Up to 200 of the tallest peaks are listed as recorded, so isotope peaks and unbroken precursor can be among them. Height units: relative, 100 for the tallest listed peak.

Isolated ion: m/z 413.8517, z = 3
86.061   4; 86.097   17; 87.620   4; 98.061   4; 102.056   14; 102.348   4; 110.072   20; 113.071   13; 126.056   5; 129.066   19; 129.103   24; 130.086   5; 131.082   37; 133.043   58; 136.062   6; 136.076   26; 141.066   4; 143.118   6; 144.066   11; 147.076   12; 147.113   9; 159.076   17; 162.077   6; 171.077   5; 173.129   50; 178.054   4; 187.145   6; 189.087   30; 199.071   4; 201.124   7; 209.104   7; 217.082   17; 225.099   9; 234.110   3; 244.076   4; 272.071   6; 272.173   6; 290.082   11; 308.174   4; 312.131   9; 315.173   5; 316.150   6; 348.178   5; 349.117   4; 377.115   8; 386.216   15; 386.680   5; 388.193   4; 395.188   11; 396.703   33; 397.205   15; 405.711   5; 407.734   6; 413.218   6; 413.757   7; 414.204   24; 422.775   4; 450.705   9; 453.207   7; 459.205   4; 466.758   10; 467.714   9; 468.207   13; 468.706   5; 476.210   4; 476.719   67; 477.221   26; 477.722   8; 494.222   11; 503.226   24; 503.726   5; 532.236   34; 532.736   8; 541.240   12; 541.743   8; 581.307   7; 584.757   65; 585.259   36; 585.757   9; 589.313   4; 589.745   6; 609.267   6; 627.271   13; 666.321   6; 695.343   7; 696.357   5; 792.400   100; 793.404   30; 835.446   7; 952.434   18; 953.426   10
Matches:
1. ASEC(+57.02)PNKRDY: 99%
Mods: carbamidomethylation on C4 | Precursor error: -1.4 ppm | Share of listed intensity explained: 60% | Backbone bonds with an ion: 7 of 9 | Stretches of unproven order: R8-Y10
Labelled peaks:
453.207,y3
581.307,y4
695.343,y5
348.178,y5++
792.400,y6
396.703,y6++
952.434,y7
476.719,y7++
541.240,y8++
584.757,y9++
159.076,b2
388.193,y6-NH3++
467.714,y7-H2O++
468.207,y7-NH3++
532.236,y8-H2O++
141.066,b2-H2O
131.082,a2
189.087,int SE-CO
199.071,int SE-H2O
217.082,int SE
272.071,int EC(+57.02)-H2O
290.082,int EC(+57.02)
377.115,int SEC(+57.02)
102.056,Imm-E
133.043,Imm-C(cam)
136.076,Imm-Y
397.205,y6++ 13C
468.706,y7-NH3++ 13C
477.221,y7++ 13C
477.722,y7++ 13C2
532.736,y8-H2O++ 13C
541.743,y8++ 13C
585.259,y9++ 13C
585.757,y9++ 13C2
793.404,y6 13C

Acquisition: The specimen is from Nicotiana benthamiana. Transient expression in N. benthamiana leaves; anti-HA and/or anti-FLAG immunoprecipitation; eluted proteins trypsin digested; nanoLC-ESI-MS/MS on Q Exactive Plus. Peptides were produced with trypsin as the protease.